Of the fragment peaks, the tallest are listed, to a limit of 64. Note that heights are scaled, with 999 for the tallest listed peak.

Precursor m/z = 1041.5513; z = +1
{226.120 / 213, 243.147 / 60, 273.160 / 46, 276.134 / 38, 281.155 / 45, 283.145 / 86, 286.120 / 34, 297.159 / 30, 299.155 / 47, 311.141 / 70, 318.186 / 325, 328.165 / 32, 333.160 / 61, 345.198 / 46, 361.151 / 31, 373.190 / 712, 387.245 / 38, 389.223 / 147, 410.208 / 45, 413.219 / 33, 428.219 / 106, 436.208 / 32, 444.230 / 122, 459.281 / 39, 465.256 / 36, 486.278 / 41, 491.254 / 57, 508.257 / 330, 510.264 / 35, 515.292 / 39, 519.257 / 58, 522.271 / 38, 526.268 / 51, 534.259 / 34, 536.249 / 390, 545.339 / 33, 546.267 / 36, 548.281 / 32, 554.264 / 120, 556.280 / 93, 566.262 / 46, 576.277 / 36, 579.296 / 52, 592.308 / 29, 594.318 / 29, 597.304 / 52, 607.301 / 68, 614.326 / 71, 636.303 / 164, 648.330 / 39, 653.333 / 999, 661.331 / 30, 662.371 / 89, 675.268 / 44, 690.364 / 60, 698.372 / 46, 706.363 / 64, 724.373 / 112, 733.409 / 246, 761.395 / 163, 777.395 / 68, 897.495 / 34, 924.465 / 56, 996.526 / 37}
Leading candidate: GLFAPQFYV
Probability correct: 99%
Other contenders: nothing close
Modified residues: none
Calculated monoisotopic mass: 1040.5331 Da
Neutral mass: 1040.544 Da
Fragment matches: 653.333 y5 | 373.190 internal-PQF | 536.249 internal-PQFY | 318.186 b3 | 733.409 a7 | 636.303 y5-NH3 | 761.395 b7 | 389.223 b4 | 444.230 internal-FAPQ | 724.373 y6 | 428.219 y3 | 556.280 y4 | 614.326 b6 | 924.465 b8 | 597.304 b6-NH3 | 410.208 y3-H2O | 281.155 y2 | 486.278 b5 | 297.159 internal-APQ

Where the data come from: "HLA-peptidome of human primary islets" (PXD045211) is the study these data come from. Source organism: Homo sapiens. The study asks how interferon-alpha changes the HLA class I peptide repertoire presented by pancreatic beta cells, relevant to type 1 diabetes. This dataset holds the validation arm: HLA-I-bound peptides eluted from untreated primary human islet preparations from two non-diabetic donors, each injected twice. Sample conditions: material: pancreatic islets; clinical group: non-diabetic donor; treatment: none (untreated); extract: HLA class I-bound peptides (W6/32 immunoprecipitation). No protease digestion was performed before the peptides were measured. Spectra from timsTOF SCP.